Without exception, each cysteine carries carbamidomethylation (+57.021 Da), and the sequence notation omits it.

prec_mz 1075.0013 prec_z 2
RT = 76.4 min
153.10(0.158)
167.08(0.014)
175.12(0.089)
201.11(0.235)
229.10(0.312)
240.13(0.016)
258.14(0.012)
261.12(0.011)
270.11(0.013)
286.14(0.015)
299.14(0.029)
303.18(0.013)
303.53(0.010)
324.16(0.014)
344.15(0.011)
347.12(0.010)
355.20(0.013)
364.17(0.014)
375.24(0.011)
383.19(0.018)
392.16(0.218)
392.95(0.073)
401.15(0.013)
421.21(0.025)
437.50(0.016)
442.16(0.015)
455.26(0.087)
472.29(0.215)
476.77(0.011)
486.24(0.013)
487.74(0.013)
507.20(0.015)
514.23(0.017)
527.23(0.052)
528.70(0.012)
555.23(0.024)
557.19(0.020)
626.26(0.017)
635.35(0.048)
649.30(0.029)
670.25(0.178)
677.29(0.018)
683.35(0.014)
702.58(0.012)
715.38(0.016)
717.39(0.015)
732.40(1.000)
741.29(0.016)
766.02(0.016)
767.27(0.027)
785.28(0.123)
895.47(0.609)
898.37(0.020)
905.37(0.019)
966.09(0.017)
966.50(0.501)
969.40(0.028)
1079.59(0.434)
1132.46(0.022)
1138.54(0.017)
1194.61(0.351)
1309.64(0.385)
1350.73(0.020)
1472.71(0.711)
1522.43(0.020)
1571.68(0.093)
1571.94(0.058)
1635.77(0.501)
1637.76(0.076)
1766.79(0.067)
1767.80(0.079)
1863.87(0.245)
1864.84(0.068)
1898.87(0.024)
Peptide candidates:
  N(deam)GIPMYYDDLAYPYPSIR (high, 95%)
Modifications: deamidation on N1; Monoisotopic mass: 2147.9874 Da; Matched intensity: 84%; Protein: Cytochrome-c oxidase (G4VS06); Location: 52-69; Order not shown by the fragments: N1-I3, S16-I17
Marked peaks: {"y1": 175.12, "int PM-CO": 201.11, "int PM": 229.10, "a3": 258.14, "int YP": 261.12, "b3": 286.14, "int DDL": 344.15, "a4": 355.20, "y3": 375.24, "b4": 383.19, "int PMY": 392.16, "int YYD": 442.16, "y4-NH3": 455.26, "y4": 472.29, "a5": 486.24, "b5": 514.23, "int PMYY": 555.23, "int YYDD": 557.19, "y5": 635.35, "a6": 649.30, "int PMYYD": 670.25, "b6": 677.29, "y6-NH3": 715.38, "y6": 732.40, "int PMYYDD": 785.28, "y7": 895.47, "y8": 966.50, "y9": 1079.59, "y10": 1194.61, "y11": 1309.64, "y12": 1472.71, "y13": 1635.77, "y15": 1863.87}

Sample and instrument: The sample comes from Schistosoma mansoni. Proteins were subjected to digestion with trypsin.